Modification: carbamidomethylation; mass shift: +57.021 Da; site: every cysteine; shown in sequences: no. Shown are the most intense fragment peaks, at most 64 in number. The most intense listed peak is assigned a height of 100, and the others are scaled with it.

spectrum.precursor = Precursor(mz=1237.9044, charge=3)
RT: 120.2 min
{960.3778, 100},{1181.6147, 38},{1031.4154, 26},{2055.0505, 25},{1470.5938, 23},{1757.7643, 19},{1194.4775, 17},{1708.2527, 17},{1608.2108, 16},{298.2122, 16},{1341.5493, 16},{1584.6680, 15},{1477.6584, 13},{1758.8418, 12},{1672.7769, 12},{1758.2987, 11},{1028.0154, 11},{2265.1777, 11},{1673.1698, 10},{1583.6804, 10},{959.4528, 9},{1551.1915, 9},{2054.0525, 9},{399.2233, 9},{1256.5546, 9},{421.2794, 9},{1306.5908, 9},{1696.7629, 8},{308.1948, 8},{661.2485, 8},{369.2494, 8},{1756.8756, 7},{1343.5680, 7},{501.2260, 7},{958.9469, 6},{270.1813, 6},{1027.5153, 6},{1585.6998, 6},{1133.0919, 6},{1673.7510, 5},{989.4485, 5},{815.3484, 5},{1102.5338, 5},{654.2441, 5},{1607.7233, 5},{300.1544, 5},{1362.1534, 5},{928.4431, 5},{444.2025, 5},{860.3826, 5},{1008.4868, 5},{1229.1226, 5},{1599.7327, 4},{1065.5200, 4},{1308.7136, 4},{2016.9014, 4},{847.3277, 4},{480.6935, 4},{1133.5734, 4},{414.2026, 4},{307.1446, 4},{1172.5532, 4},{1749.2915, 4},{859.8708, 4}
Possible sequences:
  VVVAENFDDIVNNEDKDVLIEFYAP[+15.9949]WCGHCK	about even, 50%
  VVVAENFDDIVNNEDKDVLIEFYAPW[+15.9949]CGHCK	about even, 40%
The site of the modification is ambiguous.
Matched peaks (best match): 270.1813 -> VVA internal, 298.2122 -> b3, 300.1544 -> VAE internal, 307.1446 -> y2, 369.2494 -> b4, 399.2233 -> VVAE internal, 444.2025 -> y3, 480.6935 -> y7++, 501.2260 -> y4, 654.2441 -> P[+15.9949]WCGH internal, 661.2485 -> y5, 847.3277 -> y6, 958.9469 -> b17++, 959.4528 -> b17++ isotope, 960.3778 -> y7, 989.4485 -> b9, 1008.4868 -> b18++, 1031.4154 -> y8, 1102.5338 -> b10, 1194.4775 -> y9, 1341.5493 -> y10, 1362.1534 -> y22++, 1470.5938 -> y11, 1583.6804 -> y12, 1607.7233 -> y26++, 1673.7510 -> b15, 1696.7629 -> y13

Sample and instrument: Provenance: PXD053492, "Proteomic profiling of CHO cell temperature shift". Sample source (organism): Cricetulus griseus. Sample conditions: strain: CHO-K1 (monoclonal antibody producing); material: cells; medium: SFM-II; treatment: 37 °C (no shift). Proteins were subjected to digestion with trypsin. Spectra from Orbitrap Eclipse, fragmentation method HCD.